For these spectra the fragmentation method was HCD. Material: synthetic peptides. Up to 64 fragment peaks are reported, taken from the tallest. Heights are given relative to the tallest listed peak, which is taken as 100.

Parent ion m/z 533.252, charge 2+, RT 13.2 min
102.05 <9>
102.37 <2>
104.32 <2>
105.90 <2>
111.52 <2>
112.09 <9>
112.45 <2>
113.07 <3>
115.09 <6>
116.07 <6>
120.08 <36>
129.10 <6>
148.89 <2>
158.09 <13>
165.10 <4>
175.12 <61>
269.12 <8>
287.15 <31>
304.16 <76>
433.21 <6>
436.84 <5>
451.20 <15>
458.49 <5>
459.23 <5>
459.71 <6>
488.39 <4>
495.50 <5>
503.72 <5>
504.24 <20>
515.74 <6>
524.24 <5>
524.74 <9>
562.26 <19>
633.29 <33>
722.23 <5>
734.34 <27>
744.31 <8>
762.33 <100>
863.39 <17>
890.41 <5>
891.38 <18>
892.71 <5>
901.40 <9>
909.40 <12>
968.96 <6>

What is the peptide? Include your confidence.
FREEAEER (very high)

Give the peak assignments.
762.33 is b6 | 304.16 is y2 | 175.12 is y1 | 120.08 is immonium F | 633.29 is b5 | 287.15 is b2-NH3 | 734.34 is a6 | 504.24 is y4 | 562.26 is b4 | 891.38 is b7 | 863.39 is a7 | 451.20 is y7-NH3^2+ | 158.09 is y1-NH3 | 901.40 is y7-NH3 | 102.05 is immonium E | 112.09 is immonium R-NH3 | 524.74 is prec-NH3^2+ | 744.31 is y6-H2O | 433.21 is b3 | 459.71 is y7^2+ | 524.24 is prec-H2O^2+

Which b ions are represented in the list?
b3, b4, b5, b6 and b7.